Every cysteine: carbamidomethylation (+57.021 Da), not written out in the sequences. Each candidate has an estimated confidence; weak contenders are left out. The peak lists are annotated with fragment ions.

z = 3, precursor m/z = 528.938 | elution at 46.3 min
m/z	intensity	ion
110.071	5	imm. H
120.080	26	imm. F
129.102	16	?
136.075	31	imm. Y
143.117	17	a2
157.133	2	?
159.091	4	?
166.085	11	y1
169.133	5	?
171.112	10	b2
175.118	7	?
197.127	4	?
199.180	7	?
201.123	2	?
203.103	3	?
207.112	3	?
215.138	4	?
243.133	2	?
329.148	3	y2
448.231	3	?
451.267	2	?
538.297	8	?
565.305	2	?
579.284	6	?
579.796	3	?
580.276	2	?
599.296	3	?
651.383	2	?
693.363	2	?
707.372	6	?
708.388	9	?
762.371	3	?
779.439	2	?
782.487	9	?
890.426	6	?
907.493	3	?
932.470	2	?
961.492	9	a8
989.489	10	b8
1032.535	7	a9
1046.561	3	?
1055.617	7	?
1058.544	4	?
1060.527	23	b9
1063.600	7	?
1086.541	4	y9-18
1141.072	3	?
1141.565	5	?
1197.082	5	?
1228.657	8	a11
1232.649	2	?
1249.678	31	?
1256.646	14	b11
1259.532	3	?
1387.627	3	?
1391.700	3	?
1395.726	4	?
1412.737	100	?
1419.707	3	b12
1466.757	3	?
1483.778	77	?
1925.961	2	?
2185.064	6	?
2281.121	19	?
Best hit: VAYFQRSHAPVYF
Certainty: 0.90
Also possible: nothing close
Modifications: none
Molecular formula: C77H105N19O18
Theoretical neutral mass: 1583.7885 Da
Explained intensity: 30%
Bond coverage: 5 of 12
Species: Mus musculus
Neutral mass: 1583.792 Da
Order not shown by the fragments: V1-A2, Y3-H8, P10-V11

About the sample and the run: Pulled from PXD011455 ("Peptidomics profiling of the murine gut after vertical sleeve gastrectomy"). Sample origin: Mus musculus. The sample: extract: 80% acetonitrile supernatant, HLB solid phase extraction, reduced and alkylated peptides. Enzyme field: none; sample not digested. MS instrument: Q Exactive.